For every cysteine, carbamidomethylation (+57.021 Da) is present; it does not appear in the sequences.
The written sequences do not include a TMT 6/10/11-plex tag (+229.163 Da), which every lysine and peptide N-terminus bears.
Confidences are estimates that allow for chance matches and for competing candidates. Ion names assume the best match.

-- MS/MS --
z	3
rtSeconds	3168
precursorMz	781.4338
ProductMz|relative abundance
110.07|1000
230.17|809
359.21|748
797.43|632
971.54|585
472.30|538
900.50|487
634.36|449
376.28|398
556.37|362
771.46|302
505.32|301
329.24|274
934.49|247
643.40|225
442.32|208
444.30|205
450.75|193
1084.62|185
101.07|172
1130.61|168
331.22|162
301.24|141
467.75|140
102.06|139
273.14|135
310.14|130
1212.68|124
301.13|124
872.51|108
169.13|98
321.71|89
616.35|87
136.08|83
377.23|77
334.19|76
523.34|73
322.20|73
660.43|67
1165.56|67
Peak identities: 110.07 [Imm-H], 230.17 [cleaved tag], 797.43 [y4], 971.54 [b7], 900.50 [b6], 634.36 [y3], 376.28 [y1], 556.37 [b3], 771.46 [b5], 505.32 [y2], 329.24 [b1], 934.49 [y5], 643.40 [b4], 442.32 [b2], 1084.62 [b8], 101.07 [Imm-Q], 1130.61 [y7], 301.24 [a1], 467.75 [y5^2], 102.06 [Imm-E], 273.14 [internal HY-CO], 1212.68 [b9], 301.13 [internal HY], 872.51 [a6], 616.35 [y3-H2O], 136.08 [Imm-Y], 334.19 [internal PVH]
Candidates, best first: {"VLNSQEALQPVHYEEK": "99%"}
Matched intensity: 76% | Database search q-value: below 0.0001 | Source protein: Amine oxidase [flavin-containing] B (Maob, Q8BW75) | Position in protein: 371-386 | Taxon: Mus musculus | Neutral mass: 2341.280 Da

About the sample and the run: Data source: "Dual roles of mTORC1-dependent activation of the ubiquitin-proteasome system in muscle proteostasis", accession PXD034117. The sample under study is from Mus musculus. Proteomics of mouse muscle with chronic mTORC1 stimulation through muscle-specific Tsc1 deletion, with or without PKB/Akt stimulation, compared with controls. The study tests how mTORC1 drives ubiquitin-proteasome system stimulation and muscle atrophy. Experimental condition: material: skeletal muscle. Proteins were digested with trypsin. Instrument: Q Exactive HF.